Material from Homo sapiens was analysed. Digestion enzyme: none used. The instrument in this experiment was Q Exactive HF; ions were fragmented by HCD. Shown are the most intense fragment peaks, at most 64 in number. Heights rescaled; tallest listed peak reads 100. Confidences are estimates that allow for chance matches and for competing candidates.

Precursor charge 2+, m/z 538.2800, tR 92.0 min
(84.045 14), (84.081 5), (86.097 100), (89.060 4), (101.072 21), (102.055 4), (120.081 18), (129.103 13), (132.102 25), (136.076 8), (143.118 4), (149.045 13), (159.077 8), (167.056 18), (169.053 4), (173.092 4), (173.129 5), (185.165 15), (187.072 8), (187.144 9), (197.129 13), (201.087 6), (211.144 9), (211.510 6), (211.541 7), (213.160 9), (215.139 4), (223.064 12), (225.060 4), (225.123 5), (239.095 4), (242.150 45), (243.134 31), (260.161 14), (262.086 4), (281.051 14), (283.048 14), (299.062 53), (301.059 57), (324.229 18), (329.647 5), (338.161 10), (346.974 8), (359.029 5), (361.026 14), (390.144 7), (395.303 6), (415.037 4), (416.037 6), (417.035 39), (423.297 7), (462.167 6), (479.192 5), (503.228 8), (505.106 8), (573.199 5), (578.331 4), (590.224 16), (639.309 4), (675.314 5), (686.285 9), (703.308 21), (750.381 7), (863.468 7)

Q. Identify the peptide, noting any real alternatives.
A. AENM(ox)QIIQL, 99%

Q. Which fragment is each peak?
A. 132.10 is y1 | 260.16 is y2 | 201.09 is b2 | 462.17 is b4 | 590.22 is b5 | 703.31 is b6 | 242.15 is y2-H2O | 243.13 is y2-NH3 | 573.20 is b5-NH3 | 639.31 is b6-CH4SO | 686.29 is b6-NH3 | 173.09 is a2 | 675.31 is a6 | 390.14 is internal-NM(ox)Q | 503.23 is internal-NM(ox)QI | 84.05 is imm E-H2O | 86.10 is imm L/I | 101.07 is imm Q | 102.06 is imm E